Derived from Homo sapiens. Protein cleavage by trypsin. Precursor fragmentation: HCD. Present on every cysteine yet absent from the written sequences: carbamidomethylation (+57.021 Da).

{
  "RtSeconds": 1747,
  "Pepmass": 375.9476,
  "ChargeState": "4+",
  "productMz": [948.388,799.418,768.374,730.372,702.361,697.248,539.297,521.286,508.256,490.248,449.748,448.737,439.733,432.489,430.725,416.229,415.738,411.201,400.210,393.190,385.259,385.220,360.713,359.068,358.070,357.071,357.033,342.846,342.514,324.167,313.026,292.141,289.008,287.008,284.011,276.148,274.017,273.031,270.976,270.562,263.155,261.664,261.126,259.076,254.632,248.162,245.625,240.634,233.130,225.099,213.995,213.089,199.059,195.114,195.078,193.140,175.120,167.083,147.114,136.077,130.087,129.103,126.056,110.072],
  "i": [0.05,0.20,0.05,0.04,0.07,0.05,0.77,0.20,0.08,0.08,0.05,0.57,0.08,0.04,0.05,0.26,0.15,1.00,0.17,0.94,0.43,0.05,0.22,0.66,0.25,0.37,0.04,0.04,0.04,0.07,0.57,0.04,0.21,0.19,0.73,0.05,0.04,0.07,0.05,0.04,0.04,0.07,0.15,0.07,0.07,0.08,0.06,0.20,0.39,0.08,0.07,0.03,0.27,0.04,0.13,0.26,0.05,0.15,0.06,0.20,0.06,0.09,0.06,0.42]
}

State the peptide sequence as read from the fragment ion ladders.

The precursor's neutral mass is 1499.761 Da, given m/z 375.9476 and charge 4+.

We read the y series from the C-terminus, starting from water plus a proton (19.018):
y1 147.114: +128.096 = K
y2 248.162: +101.048 = T
y3 385.220: +137.058 = H
y5 539.297: +154.077 = perhaps G + P (order unknown)
Subtract the last y ion from the whole peptide (MH+): 961.47 = an unassigned stretch

b ladder as read from the N-terminus, with a proton (1.007) as the base:
b2 225.099: +224.092 = perhaps H + S (order unknown)
b3 324.167: +99.068 = V
b4 411.201: +87.034 = S
b5 508.256: +97.055 = P
b7 702.361: +194.105 = perhaps P + P
b8 799.418: +97.057 = P

b 799.418 plus y 539.297 differs from the neutral mass plus two protons by 163.06 = Y

Reading, N- to C-terminus: [224.092 Da]VSP[194.105 Da]PY[154.077 Da]HTK (unresolved stretches are given as masses).

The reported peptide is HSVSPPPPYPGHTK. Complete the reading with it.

224.092: HS, 224.091 by calculation
194.105: PP, 194.106 by calculation
154.077: PG, 154.074 by calculation
Whole peptide: calculated 1499.752 Da, measured 1499.761.

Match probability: 0.99
Peak annotations:
| m/z | ion |
|---|---|
| 110.07 | immonium H |
| 129.10 | y1-H2O |
| 130.09 | y1-NH3 |
| 136.08 | immonium Y |
| 147.11 | y1 |
| 195.11 | internal PP |
| 225.10 | b2 |
| 233.13 | internal PY-CO |
| 245.63 | b5-H2O^2 |
| 248.16 | y2 |
| 254.63 | b5^2 |
| 261.13 | internal PY |
| 292.14 | internal PGH |
| 324.17 | b3 |
| 385.22 | y3 |
| 393.19 | b4-H2O |
| 400.21 | b8^2 |
| 411.20 | b4 |
| 439.73 | y8-H2O^2 |
| 448.74 | y8^2 |
| 490.25 | b5-H2O |
| 508.26 | b5 |
| 521.29 | y5-H2O |
| 539.30 | y5 |
| 702.36 | b7 |
| 799.42 | b8 |